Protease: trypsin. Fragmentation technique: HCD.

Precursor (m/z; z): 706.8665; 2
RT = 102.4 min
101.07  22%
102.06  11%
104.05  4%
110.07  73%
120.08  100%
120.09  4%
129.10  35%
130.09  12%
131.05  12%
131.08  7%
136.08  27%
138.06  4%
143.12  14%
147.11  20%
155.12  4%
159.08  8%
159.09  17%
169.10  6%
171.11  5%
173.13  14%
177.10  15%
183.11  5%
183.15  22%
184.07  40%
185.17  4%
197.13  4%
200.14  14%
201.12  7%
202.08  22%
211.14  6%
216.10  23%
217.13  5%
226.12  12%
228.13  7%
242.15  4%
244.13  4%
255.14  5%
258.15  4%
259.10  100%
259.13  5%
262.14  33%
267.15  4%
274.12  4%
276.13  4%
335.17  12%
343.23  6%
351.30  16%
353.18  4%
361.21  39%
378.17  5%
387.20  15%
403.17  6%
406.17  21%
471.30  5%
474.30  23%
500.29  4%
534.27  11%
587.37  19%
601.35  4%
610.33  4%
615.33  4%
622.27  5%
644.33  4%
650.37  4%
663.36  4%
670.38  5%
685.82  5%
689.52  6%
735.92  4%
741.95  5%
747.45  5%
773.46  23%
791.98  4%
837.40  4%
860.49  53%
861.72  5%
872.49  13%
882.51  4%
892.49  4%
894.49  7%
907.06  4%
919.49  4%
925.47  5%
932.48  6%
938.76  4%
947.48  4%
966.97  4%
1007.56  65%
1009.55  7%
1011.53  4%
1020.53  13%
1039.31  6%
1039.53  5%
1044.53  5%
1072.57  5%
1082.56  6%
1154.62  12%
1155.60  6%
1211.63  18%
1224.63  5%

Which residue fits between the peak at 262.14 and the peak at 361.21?
They sit 99.07 apart, and that matches valine (V) (residue mass 99.07).

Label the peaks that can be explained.
147.11 is y1 +K, 262.14 is y2 +D, 361.21 is y3 +V, 474.30 is y4 +I, 587.37 is y5 +L, 773.46 is y6 +W, 860.49 is y7 +S, 1007.56 is y8 +F, 1154.62 is y9 +F, 131.05 is b1 +[Carbamyl]-S, 202.08 is b2 +A, 259.10 is b3 +G, 406.17 is b4 +F, 129.10 is y1-H2O, 130.09 is y1-NH3, 244.13 is y2-H2O, 184.07 is b2-H2O, 378.17 is a4, 274.12 is int SW, 276.13 is int AGF, 387.20 is int SWL, 500.29 is int SWLI, 534.27 is int FSWL, 120.08 is F immonium, 159.09 is W immonium

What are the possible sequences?
- [Carbamyl]-SAGFFSWLIVDK - 99%